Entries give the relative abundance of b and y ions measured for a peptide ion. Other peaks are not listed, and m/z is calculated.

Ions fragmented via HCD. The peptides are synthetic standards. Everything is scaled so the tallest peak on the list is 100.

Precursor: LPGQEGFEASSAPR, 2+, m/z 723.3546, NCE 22
175.119 1 y_1
211.144 5 b_2
268.166 1 b_3
272.172 5 y_2
343.209 2 y_3
396.224 7 b_4
430.241 2 y_4
517.273 4 y_5
525.267 8 b_5
582.288 2 b_6
588.310 8 y_6
589.775 1 y_11^2
618.286 5 y_12^2
666.813 100 y_13^2
717.353 8 y_7
729.357 2 b_7
858.399 3 b_8
864.421 3 y_8
921.442 19 y_9
929.436 2 b_9
1050.485 14 y_10
1103.500 1 b_11
1174.537 3 b_12
1178.544 2 y_11
1235.565 14 y_12
1332.618 2 y_13

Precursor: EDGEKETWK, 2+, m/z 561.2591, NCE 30
147.113 81 y_1
245.077 13 b_2
302.098 6 b_3
333.192 30 y_2
346.192 7 y_5^2
431.141 2 b_4
434.240 29 y_3
439.224 100 y_7^2
496.738 60 y_8^2
559.236 3 b_5
563.282 35 y_4
688.278 11 b_6
691.377 41 y_5
789.326 11 b_7
820.420 9 y_6
877.441 38 y_7
975.405 13 b_8
992.468 8 y_8

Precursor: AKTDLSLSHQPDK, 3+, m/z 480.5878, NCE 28
147.113 21 y_1
200.139 19 b_2
301.187 3 b_3
312.659 4 y_5^2
356.175 4 y_6^2
359.193 18 y_3
412.717 4 y_7^2
416.214 6 b_4
456.233 8 y_8^2
477.256 5 b_9^2
487.251 5 y_4
512.775 17 y_9^2
541.285 12 b_10^2
570.288 13 y_10^2
616.330 4 b_6
620.812 100 y_11^2
624.310 9 y_5
647.325 10 b_12^2
711.342 16 y_6
824.426 5 y_7

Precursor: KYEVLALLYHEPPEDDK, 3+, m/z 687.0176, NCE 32
147.113 17 y_1
211.108 2 b_3^2
262.140 35 y_2
292.166 5 b_2
377.167 8 y_3
421.208 5 b_3
483.712 12 y_8^2
506.209 1 y_4
520.277 4 b_4
565.243 6 y_9^2
603.262 14 y_5
615.848 8 b_10^2
621.786 3 y_10^2
633.361 5 b_5
680.369 6 b_11^2
700.315 100 y_6
704.398 8 b_6
713.846 5 y_12^2
728.895 2 b_12^2
770.388 7 y_13^2
817.482 16 b_7
819.922 7 y_14^2
829.357 11 y_7
884.444 10 y_15^2
899.457 4 b_15^2
930.566 12 b_8
965.975 8 y_16^2
966.416 20 y_8
1093.629 10 b_9
1129.480 13 y_9
1242.564 7 y_10
1355.648 4 y_11
1359.731 4 b_11
1426.685 3 y_12

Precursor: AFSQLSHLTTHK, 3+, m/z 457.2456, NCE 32
147.113 16 y_1
219.113 31 b_2
284.172 16 y_2
306.145 1 b_3
368.709 14 y_6^2
385.219 11 y_3
412.225 14 y_7^2
468.767 23 y_8^2
486.267 27 y_4
532.796 7 y_9^2
576.312 100 y_10^2
599.351 23 y_5
649.846 13 y_11^2
736.410 21 y_6
823.442 51 y_7
936.526 37 y_8

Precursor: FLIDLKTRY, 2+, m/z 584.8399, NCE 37
182.081 3 y_1
261.160 44 b_2
284.166 3 y_4^2
338.182 5 y_2
340.708 11 y_5^2
374.244 1 b_3
398.222 14 y_6^2
439.230 19 y_3
454.764 14 y_7^2
489.271 4 b_4
511.306 7 y_8^2
567.325 31 y_4
680.409 69 y_5
795.436 100 y_6
908.520 91 y_7
1021.604 13 y_8

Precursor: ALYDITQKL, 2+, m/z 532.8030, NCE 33
132.102 25 y_1
185.128 69 b_2
260.197 62 y_2
348.192 4 b_3
388.255 19 y_3
440.742 4 y_7^2
463.219 13 b_4
489.303 55 y_4
602.387 41 y_5
717.414 65 y_6
880.477 100 y_7
993.562 5 y_8

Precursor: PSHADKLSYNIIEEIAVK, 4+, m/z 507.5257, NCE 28
147.113 9 y_1
185.092 1 b_2
215.655 1 y_4^2
246.181 9 y_2
317.218 17 y_3
322.151 2 b_3
371.849 4 b_10^3
393.188 3 b_4
401.239 6 y_7^2
409.544 2 b_11^3
430.302 13 y_4
500.248 3 b_9^2
508.215 7 b_5
557.270 66 b_10^2
559.345 21 y_5
613.812 63 b_11^2
636.310 2 b_6
688.388 100 y_6
734.875 2 b_13^2
749.394 4 b_7
799.396 3 b_14^2
801.472 32 y_7
836.426 2 b_8
914.556 2 y_8
999.489 2 b_9
1113.532 5 b_10
1226.616 1 b_11

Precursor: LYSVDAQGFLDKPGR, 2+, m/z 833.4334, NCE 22
175.119 27 y_1
277.155 22 b_2
329.193 88 y_3
364.187 28 b_3
457.288 100 y_4
572.315 26 y_5
578.282 18 b_5
651.844 23 y_12^2
685.399 21 y_6
695.360 87 y_13^2
776.891 37 y_14^2
777.378 32 b_7
889.489 43 y_8
1017.548 13 y_9
1088.585 45 y_10
1203.612 41 y_11
1209.579 46 b_11
1337.674 24 b_12
1389.712 25 y_13